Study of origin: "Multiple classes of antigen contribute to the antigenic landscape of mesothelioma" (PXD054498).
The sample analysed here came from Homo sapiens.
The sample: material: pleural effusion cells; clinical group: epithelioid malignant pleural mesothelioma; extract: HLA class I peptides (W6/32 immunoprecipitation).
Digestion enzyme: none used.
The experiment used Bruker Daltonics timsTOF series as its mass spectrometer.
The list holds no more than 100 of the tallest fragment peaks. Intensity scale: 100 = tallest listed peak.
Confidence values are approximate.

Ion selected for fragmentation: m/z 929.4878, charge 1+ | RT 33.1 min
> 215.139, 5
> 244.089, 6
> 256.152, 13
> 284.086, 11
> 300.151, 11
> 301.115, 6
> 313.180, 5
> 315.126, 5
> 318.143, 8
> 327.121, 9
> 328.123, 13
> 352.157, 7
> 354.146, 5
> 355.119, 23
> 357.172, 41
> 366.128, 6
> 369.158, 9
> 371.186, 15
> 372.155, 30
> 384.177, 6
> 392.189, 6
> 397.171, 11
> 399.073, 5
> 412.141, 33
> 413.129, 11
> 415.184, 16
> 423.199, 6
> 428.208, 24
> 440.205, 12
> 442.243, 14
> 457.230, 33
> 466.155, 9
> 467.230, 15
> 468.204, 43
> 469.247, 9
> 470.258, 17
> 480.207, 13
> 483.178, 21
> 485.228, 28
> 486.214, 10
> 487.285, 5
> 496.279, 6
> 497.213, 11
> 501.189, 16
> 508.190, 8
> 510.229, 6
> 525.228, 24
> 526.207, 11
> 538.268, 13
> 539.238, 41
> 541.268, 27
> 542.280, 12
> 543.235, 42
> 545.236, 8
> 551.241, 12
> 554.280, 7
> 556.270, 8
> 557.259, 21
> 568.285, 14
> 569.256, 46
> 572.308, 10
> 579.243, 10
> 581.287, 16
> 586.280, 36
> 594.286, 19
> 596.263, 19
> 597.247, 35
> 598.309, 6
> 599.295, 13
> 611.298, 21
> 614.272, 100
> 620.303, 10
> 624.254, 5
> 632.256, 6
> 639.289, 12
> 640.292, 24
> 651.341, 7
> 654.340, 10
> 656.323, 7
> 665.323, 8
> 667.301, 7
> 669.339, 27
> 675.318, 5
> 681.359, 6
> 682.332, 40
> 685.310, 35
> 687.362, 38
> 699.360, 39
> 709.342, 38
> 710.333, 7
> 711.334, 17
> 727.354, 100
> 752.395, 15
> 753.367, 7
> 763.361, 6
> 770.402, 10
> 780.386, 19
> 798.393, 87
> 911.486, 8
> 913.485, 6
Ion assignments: y7 at 687.362, b3 at 371.186, b4 at 428.208, b5 at 543.235, b6 at 614.272, b7 at 727.354, b8 at 798.393, y7-H2O at 669.339, b5-H2O at 525.228, b5-NH3 at 526.207, b6-H2O at 596.263, b6-NH3 at 597.247, b7-H2O at 709.342, b7-NH3 at 710.333, b8-H2O at 780.386, a2 at 215.139, a6 at 586.280, a7 at 699.360, a8 at 770.402, parent-H2O at 911.486, int GDA at 244.089, int DAL at 300.151, int QGD at 301.115, int EQG at 315.126, int GDAL at 357.172
Best hit: LEQGDALAL
Probability: 95%
Other possibilities: AVEAGDAIAL, probability 5%
Another sequence also explains some of the peaks.
Modified residues: none
Theoretical neutral mass: 928.4866 Da
Share of listed intensity explained: 42%
Bonds covered: 7 of 8
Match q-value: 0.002
From protein: Ras GTPase-activating-like protein IQGAP1 (IQGAP1, P46940)
Location: 316-324
Species: Homo sapiens
Neutral mass: 928.481 Da
Stretches of unproven order: L1-E2